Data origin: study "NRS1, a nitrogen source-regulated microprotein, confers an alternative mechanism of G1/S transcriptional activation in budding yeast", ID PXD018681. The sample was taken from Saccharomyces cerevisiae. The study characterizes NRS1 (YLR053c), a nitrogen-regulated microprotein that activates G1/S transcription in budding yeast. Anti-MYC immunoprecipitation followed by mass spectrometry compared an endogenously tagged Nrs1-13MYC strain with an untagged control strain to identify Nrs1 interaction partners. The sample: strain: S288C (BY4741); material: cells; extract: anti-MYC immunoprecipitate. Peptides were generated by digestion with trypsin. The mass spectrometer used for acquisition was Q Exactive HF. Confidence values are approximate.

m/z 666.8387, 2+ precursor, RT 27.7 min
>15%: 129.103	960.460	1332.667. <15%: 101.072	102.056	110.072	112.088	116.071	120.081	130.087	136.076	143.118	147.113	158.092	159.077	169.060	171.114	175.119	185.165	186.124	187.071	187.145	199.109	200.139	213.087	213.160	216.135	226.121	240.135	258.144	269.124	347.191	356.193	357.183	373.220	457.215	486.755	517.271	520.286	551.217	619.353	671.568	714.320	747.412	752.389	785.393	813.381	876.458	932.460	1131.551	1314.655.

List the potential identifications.
(ac)-SGNREQVFPTR (99%)

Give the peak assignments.
immonium Q (101.072); a1 (102.056); immonium R-NH3 (112.088); immonium F (120.081); y1-NH3 (158.092); a2 (159.077); b2-H2O (169.060); y1 (175.119); b2 (187.071); y3-NH3 (356.193); y3 (373.220); b4 (457.215); y4 (520.286); y5 (619.353); b6 (714.320); y6 (747.412); a7 (785.393); b7 (813.381); y7 (876.458); a8 (932.460); b8 (960.460); p (1332.667)

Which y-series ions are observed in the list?
y1, y3, y4, y5, y6 and y7.

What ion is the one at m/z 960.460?
That peak, m/z 960.460, is b8: the first 8 residues (SGNREQVF), charge 1+.

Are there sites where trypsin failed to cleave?
The enzyme failed to cut after R4, giving a count of 1.

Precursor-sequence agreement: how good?
The theoretical value, m/z 666.8364, yields a relative error of +3.5 ppm.